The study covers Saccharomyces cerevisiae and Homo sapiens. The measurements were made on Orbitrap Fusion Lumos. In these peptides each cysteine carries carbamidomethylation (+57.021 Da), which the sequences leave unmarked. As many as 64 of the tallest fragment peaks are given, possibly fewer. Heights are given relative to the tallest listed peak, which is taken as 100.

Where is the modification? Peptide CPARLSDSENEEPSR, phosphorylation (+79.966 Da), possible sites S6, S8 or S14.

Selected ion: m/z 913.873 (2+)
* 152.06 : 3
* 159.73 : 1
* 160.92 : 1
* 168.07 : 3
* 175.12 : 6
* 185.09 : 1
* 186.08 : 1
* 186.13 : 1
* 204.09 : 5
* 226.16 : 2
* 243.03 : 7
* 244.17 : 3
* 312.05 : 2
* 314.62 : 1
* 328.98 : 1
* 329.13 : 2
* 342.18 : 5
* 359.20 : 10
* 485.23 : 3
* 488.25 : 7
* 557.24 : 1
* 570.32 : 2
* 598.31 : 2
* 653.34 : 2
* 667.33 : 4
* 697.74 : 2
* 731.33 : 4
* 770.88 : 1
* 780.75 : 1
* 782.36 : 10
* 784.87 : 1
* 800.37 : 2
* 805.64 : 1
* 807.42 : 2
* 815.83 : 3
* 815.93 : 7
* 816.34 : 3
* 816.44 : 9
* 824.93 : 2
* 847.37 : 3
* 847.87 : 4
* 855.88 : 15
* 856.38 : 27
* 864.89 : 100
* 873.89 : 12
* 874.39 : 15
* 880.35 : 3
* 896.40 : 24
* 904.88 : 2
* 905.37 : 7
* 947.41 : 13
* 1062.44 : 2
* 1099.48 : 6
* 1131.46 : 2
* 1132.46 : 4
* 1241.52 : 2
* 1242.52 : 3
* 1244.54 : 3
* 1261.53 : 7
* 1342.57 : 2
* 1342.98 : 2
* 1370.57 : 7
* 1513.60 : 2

The evidence from b7 at 880.35, y8 at 947.41 and y9 at 1062.44 fits S6 and not S8. It is S6, and not S14, that fits y3 at 359.20, y4 at 488.25 and y8 at 947.41. Position of the modification: S6. Written out: CPARLS[Phospho]DSENEEPSR.

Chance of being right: 99%
Peak labels: precursor-98^2 at 864.89 | y8 at 947.41 | y3 at 359.20 | b7-98 at 782.36 | precursor-17^2 at 905.37 | y4 at 488.25 | b12-98 at 1370.57 | y1 at 175.12 | y3-17 at 342.18 | b6-98 at 667.33 | y6 at 731.33 | y11-98 at 1244.54 | b4 at 485.23 | b7 at 880.35 | precursor-18^2 at 904.88 | y9 at 1062.44 | y10-98 at 1131.46 | b11-98 at 1241.52 | b5 at 598.31 | a5 at 570.32 | b3 at 329.13 | y14-98^2 at 784.87 | internal PS at 185.09